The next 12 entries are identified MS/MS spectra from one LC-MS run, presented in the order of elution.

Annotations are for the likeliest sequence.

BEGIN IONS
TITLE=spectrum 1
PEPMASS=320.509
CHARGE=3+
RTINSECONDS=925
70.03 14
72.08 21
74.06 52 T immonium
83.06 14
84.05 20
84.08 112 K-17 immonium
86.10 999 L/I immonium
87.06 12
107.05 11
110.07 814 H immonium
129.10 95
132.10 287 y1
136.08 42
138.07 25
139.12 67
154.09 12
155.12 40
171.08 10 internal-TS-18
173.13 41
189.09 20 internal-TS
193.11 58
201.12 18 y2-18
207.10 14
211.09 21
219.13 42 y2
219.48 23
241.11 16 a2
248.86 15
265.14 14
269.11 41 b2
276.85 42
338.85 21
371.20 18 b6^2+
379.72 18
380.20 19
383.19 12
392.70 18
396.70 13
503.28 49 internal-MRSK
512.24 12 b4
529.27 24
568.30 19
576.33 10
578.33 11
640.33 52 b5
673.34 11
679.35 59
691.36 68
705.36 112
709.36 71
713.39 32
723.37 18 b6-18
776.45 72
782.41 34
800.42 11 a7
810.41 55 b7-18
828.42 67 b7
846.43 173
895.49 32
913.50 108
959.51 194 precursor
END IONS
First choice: HMRSKTSL
Certainty: very high, 98%
Other possibilities: none close
Chemical formula: C39H70N14O12S
Backbone bonds with an ion: 5 of 7
Species: Homo sapiens

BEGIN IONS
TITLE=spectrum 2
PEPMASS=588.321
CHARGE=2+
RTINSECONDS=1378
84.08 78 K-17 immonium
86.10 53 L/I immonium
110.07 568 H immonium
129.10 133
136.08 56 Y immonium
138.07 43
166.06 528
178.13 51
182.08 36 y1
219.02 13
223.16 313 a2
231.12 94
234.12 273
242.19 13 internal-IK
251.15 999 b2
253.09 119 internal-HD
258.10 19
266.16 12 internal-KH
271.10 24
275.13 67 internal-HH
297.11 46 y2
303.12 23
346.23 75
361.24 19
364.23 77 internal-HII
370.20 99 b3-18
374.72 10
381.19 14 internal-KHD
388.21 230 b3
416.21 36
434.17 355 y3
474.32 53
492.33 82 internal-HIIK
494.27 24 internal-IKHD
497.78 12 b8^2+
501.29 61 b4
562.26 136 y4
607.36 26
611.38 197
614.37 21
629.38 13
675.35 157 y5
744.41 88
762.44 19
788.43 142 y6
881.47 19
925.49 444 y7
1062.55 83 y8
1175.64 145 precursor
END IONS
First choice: IHHIIKHDY
Certainty: very high, 99%
Other possibilities: none close
Chemical formula: C55H82N16O13
Backbone bonds with an ion: 8 of 8
Species: Homo sapiens

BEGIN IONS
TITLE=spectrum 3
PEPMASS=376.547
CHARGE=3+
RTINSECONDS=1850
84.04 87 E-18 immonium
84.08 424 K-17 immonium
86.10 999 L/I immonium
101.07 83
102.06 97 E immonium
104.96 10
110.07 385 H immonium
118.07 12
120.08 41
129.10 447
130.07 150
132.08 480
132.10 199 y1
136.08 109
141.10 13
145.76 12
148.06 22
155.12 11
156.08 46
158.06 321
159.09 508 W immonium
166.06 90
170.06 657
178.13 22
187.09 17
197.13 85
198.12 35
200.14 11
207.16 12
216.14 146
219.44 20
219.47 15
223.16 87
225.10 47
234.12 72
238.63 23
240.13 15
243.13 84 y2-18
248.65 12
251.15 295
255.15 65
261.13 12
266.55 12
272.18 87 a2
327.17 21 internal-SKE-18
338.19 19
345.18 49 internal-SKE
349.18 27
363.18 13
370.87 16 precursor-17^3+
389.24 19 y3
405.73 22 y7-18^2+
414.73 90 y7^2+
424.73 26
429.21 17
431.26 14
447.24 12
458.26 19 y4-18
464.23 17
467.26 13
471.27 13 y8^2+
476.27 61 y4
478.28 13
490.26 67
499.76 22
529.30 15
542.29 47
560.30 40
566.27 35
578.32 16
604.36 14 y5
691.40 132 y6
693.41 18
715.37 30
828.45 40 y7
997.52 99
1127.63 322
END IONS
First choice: WLHSKSKEI
Certainty: very high, 99%
Other possibilities: none close
Chemical formula: C52H82N14O14
Backbone bonds with an ion: 7 of 8
Species: Homo sapiens

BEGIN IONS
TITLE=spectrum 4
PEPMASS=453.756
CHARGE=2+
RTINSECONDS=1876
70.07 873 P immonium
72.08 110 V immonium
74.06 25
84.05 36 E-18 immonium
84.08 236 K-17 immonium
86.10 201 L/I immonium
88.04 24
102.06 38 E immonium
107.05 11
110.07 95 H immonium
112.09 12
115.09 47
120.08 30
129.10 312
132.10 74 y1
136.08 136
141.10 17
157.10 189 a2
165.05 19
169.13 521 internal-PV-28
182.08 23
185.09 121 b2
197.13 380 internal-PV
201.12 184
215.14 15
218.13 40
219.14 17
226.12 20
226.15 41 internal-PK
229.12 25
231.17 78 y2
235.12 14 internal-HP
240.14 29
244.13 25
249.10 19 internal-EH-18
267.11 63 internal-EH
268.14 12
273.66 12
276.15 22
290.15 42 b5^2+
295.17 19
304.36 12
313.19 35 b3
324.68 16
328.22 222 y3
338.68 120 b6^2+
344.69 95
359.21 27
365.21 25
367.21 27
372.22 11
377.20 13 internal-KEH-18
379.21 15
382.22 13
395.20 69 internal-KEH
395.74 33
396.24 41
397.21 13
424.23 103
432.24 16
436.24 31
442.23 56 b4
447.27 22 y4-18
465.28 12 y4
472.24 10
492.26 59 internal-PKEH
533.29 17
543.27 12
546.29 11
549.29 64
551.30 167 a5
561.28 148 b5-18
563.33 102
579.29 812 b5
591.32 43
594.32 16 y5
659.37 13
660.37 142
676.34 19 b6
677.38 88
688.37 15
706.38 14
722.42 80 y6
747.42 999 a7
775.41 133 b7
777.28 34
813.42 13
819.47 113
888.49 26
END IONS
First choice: SPKEHPVL
Certainty: very high, 99%
Other possibilities: none close
Chemical formula: C41H67N11O12
Backbone bonds with an ion: 6 of 7
Species: Homo sapiens

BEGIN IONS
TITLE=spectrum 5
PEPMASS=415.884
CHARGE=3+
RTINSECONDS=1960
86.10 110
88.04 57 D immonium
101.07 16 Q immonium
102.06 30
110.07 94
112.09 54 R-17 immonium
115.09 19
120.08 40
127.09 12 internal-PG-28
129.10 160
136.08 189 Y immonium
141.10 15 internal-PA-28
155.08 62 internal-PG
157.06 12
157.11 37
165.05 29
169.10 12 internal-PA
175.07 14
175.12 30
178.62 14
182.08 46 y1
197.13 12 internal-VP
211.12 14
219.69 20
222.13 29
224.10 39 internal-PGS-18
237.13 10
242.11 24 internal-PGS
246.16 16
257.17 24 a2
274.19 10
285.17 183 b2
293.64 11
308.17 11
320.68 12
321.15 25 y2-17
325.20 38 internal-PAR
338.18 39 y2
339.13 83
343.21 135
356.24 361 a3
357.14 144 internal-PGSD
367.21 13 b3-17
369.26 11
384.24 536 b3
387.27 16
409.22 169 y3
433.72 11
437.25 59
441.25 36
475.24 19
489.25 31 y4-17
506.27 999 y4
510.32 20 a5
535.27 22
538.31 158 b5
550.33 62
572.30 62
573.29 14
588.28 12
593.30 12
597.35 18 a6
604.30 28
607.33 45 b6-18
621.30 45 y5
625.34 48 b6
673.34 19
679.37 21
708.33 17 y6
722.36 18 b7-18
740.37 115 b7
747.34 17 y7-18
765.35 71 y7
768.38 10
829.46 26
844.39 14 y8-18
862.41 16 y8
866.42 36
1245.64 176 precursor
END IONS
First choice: RQVPGSDPARY
Certainty: very high, 99%
Other possibilities: none close
Chemical formula: C53H84N18O17
Backbone bonds with an ion: 9 of 10
Species: Homo sapiens

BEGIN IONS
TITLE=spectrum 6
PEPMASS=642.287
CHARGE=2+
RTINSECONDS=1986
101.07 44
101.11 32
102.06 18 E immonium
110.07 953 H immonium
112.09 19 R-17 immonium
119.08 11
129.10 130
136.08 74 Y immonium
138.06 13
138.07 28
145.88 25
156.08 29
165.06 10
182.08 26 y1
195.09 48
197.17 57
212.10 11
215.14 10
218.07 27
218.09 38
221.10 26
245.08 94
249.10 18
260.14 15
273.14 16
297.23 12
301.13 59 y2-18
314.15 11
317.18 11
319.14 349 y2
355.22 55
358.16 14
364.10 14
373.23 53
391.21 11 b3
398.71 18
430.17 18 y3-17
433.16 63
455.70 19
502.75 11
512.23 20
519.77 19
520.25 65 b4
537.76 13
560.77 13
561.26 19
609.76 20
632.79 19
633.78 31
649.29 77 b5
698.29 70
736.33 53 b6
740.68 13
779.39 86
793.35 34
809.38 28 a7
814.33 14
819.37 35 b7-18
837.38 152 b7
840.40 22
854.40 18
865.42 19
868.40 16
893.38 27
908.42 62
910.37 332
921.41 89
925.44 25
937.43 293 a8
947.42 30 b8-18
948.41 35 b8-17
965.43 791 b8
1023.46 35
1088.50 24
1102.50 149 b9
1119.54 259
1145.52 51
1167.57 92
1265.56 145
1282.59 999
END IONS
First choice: RSFEESTQHY
Certainty: very high, 99%
Other possibilities: none close
Chemical formula: C55H78N16O20
Backbone bonds with an ion: 7 of 9
Species: Homo sapiens

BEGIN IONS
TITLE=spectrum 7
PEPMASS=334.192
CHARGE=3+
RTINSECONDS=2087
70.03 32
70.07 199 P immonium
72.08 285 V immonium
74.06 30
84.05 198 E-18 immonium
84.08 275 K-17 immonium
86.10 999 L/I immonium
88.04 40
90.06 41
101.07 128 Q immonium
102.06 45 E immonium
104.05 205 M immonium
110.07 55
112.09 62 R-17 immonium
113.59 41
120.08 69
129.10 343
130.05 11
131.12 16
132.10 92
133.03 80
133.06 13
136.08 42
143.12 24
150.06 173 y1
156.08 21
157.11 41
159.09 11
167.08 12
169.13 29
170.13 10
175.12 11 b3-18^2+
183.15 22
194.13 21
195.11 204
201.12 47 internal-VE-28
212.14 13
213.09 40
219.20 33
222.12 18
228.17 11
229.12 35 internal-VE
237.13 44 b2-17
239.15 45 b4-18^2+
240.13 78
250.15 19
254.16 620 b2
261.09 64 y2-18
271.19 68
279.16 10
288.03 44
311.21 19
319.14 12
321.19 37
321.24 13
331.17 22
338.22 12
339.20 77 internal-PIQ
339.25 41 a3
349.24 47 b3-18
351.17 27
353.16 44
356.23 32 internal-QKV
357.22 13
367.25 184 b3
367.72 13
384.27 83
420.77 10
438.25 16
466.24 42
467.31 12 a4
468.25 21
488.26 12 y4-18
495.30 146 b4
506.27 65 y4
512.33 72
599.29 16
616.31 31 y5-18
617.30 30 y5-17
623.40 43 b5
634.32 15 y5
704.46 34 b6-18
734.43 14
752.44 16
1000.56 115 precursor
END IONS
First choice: RPIQKVEM
Certainty: very high, 99%
Other possibilities: none close
Chemical formula: C43H77N13O12S
Backbone bonds with an ion: 5 of 7
Species: Homo sapiens

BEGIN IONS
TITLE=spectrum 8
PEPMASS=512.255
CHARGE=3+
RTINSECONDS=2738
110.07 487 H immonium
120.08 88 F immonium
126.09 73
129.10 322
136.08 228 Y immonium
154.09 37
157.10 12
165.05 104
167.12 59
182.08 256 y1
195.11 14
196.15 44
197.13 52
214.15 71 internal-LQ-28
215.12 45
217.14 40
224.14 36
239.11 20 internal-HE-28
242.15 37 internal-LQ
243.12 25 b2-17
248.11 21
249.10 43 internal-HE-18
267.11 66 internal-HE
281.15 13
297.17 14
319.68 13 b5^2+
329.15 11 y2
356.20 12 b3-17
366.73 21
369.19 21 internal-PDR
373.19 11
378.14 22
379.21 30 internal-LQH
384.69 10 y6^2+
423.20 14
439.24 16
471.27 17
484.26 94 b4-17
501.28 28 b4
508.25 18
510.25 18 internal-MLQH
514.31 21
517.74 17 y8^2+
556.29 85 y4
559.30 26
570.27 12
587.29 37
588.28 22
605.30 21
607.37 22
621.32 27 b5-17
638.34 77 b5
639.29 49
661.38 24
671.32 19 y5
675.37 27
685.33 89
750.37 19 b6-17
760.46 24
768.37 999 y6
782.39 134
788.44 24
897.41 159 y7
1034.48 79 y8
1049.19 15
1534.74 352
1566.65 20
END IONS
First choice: KMLQHEPDRAFY
Certainty: very high, 99%
Other possibilities: none close
Chemical formula: C69H103N19O19S
Backbone bonds with an ion: 7 of 11
Species: Homo sapiens

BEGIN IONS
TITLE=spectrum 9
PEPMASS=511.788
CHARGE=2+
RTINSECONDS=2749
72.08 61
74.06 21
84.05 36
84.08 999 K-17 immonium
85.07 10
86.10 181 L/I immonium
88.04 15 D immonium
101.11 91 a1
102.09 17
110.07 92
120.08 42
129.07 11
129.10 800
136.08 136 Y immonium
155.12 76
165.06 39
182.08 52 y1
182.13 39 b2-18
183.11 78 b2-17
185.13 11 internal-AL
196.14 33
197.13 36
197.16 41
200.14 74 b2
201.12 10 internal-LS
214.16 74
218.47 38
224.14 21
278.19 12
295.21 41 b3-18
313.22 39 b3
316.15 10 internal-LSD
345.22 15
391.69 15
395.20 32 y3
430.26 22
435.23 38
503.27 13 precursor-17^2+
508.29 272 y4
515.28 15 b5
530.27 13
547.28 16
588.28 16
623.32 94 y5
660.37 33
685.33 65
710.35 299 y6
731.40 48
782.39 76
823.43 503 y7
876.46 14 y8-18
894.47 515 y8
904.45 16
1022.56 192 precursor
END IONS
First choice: KALSDLGRY
Certainty: very high, 99%
Other possibilities: none close
Chemical formula: C45H75N13O14
Backbone bonds with an ion: 7 of 8
Species: Homo sapiens

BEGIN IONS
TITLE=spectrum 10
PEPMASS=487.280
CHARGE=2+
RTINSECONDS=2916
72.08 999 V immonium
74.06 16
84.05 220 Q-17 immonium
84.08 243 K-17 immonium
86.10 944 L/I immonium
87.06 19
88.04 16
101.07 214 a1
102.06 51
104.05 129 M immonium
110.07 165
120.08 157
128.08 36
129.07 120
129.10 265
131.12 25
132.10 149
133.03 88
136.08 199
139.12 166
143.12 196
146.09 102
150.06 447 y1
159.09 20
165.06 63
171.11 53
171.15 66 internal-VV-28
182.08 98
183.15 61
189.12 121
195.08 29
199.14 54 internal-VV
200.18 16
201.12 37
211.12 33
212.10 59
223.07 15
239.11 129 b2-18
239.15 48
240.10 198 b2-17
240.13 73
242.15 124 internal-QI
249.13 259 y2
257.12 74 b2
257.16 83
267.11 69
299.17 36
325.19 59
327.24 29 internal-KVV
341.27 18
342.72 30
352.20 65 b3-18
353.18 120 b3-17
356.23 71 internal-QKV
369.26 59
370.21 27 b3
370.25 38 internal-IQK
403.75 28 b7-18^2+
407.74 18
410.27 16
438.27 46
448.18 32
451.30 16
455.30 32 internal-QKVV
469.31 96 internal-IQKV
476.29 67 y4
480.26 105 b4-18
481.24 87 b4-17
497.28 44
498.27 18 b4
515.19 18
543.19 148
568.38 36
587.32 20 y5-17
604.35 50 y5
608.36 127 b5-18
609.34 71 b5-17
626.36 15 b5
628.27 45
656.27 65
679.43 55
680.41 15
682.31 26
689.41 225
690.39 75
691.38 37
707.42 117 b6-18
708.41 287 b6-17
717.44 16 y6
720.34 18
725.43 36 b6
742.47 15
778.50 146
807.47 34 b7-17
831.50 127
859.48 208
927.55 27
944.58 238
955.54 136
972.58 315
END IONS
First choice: QQIQKVVM
Certainty: very high, 99%
Other possibilities: none close
Chemical formula: C42H76N12O12S
Backbone bonds with an ion: 6 of 7
Species: Homo sapiens

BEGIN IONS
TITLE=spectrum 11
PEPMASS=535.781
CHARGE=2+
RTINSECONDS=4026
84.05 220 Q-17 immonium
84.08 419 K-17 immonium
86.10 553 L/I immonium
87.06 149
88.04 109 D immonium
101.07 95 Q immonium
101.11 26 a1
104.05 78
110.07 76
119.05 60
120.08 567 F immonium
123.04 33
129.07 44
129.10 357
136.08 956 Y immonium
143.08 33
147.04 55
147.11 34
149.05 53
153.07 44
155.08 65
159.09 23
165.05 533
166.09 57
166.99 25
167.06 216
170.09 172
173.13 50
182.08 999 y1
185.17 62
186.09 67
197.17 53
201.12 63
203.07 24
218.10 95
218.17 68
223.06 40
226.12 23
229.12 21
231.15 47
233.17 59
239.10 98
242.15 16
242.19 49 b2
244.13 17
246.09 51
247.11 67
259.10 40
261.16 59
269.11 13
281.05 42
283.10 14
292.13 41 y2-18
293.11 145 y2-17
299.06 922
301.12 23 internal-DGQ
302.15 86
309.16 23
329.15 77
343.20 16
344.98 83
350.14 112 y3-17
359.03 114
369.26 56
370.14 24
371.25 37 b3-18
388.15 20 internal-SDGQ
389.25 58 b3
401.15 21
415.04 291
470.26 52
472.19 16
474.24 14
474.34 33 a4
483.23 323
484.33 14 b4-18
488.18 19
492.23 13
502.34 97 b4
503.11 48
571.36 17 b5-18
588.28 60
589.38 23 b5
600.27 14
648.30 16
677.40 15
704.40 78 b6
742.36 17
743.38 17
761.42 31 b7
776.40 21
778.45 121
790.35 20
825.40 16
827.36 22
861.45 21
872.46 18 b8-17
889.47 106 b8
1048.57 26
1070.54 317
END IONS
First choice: KLFLSDGQY
Certainty: very high, 99%
Other possibilities: none close
Chemical formula: C50H75N11O15
Backbone bonds with an ion: 7 of 8
Species: Homo sapiens

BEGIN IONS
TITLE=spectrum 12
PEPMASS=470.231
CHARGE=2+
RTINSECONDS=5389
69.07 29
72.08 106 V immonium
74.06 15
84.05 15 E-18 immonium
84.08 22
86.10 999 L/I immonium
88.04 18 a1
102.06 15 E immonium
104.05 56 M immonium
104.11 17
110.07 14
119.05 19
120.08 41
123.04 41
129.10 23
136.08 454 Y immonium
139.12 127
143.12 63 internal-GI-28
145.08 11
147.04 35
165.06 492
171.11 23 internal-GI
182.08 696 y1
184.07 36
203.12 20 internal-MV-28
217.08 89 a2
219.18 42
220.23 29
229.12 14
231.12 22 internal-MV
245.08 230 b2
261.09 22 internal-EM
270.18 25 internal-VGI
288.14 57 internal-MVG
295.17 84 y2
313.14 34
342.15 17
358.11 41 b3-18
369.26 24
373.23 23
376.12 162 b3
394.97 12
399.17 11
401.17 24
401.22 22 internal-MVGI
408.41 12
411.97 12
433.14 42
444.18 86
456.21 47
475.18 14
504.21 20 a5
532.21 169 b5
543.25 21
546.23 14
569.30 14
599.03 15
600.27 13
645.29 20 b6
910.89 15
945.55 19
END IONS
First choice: DEMVGIIY
Certainty: very high, 99%
Other possibilities: none close
Chemical formula: C42H66N8O14S
Backbone bonds with an ion: 5 of 7
Species: Homo sapiens

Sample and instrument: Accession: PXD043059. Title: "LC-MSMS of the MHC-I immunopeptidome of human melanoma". The origin of the sample is Homo sapiens. Recorded for this sample: extract: MHC class I immunoprecipitated peptides. Keep in mind that nobody digested this sample with a protease before measuring it. Data were collected on orbitrap.